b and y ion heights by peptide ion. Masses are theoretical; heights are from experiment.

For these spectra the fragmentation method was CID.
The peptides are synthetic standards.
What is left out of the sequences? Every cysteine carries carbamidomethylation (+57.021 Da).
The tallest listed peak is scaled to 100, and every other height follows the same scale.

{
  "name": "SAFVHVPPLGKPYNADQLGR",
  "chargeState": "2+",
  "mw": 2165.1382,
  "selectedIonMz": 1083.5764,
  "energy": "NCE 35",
  "moz": [306.14, 345.22, 405.21, 473.28, 503.28, 542.27, 567.33, 581.30, 588.31, 641.34, 659.35, 666.36, 697.39, 738.39, 754.41, 763.41, 773.39, 812.94, 835.45, 847.44, 881.47, 911.47, 931.01, 936.45, 948.53, 996.52, 1004.54, 1005.55, 1033.51, 1133.65, 1161.60, 1218.62, 1230.70, 1331.71, 1393.76, 1428.76, 1507.81, 1525.81, 1578.84, 1624.88, 1693.87, 1761.94, 1821.93, 1935.01, 1992.03],
  "h": [1, 1, 1, 5, 1, 15, 1, 1, 1, 39, 1, 1, 1, 2, 1, 11, 1, 2, 1, 1, 4, 2, 2, 2, 2, 1, 2, 3, 9, 3, 2, 4, 1, 2, 1, 3, 3, 100, 1, 4, 4, 1, 1, 1, 1],
  "assignment": ["b(3)", "y(3)", "b(4)", "y(4)", "b(10)++", "b(5)", "b(11)++", "y(10)++", "y(5)", "b(6)", "y(6)", "y(12)++", "b(13)++", "b(7)", "b(14)++", "y(14)++", "y(7)", "y(15)++", "b(8)", "b(16)++", "y(16)++", "b(17)++", "y(17)++", "y(8)", "b(9)", "b(19)++", "y(18)++", "b(10)", "y(9)", "b(11)", "y(10)", "y(11)", "b(12)", "y(12)", "b(13)", "y(13)", "b(14)", "y(14)", "b(15)", "y(15)", "b(16)", "y(16)", "b(17)", "b(18)", "b(19)"]
}

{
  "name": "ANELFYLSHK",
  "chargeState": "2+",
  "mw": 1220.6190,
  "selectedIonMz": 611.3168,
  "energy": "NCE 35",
  "moz": [186.09, 284.17, 315.13, 324.18, 371.20, 428.21, 454.26, 484.29, 518.78, 538.26, 575.28, 575.80, 647.35, 738.35, 794.42, 851.43, 907.50, 938.46, 1036.55, 1075.52, 1150.59],
  "h": [6, 4, 21, 1, 20, 11, 1, 18, 22, 1, 23, 23, 51, 5, 100, 5, 45, 2, 20, 6, 1],
  "assignment": ["b(2)", "y(2)", "b(3)", "y(5)++", "y(3)", "b(4)", "y(7)++", "y(4)", "y(8)++", "b(9)++", "b(5)", "y(9)++", "y(5)", "b(6)", "y(6)", "b(7)", "y(7)", "b(8)", "y(8)", "b(9)", "y(9)"]
}

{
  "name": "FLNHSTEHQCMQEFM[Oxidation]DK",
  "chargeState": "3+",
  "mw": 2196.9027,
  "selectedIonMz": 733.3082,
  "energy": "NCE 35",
  "moz": [256.63, 261.16, 262.14, 300.15, 343.15, 375.20, 407.18, 409.18, 415.20, 483.73, 512.26, 547.75, 556.24, 599.29, 616.74, 627.77, 685.27, 685.29, 693.29, 700.34, 749.79, 757.32, 800.32, 813.34, 821.84, 829.38, 843.83, 895.37, 912.36, 944.39, 966.44, 968.89, 969.38, 1025.92, 1026.41, 1094.50, 1104.42, 1232.47, 1254.53, 1369.53, 1385.57, 1498.58, 1642.67, 1686.66],
  "h": [1, 9, 7, 2, 9, 11, 3, 11, 6, 14, 16, 34, 39, 10, 26, 60, 57, 57, 21, 37, 7, 27, 14, 32, 27, 24, 77, 47, 57, 36, 68, 18, 100, 3, 34, 22, 40, 10, 3, 2, 1, 1, 1, 1],
  "assignment": ["b(4)++", "b(2)", "y(2)", "b(5)++", "y(5)++", "b(3)", "y(6)++", "y(3)", "b(7)++", "b(8)++", "b(4)", "b(9)++", "y(4)", "b(5)", "y(9)++", "b(10)++", "y(10)++", "y(5)", "b(11)++", "b(6)", "y(11)++", "b(12)++", "y(12)++", "y(6)", "b(13)++", "b(7)", "y(13)++", "b(14)++", "y(14)++", "y(7)", "b(8)", "b(15)++", "y(15)++", "y(16)++", "b(16)++", "b(9)", "y(8)", "y(9)", "b(10)", "y(10)", "b(11)", "y(11)", "b(13)", "y(13)"]
}

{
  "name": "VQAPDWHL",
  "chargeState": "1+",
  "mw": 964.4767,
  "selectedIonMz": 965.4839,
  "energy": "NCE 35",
  "moz": [269.16, 299.17, 396.22, 455.24, 511.25, 570.27, 667.32, 697.33, 738.36, 834.39, 866.42],
  "h": [1, 1, 1, 40, 2, 5, 98, 29, 66, 100, 1],
  "assignment": ["y(2)", "b(3)", "b(4)", "y(3)", "b(5)", "y(4)", "y(5)", "b(6)", "y(6)", "b(7)", "y(7)"]
}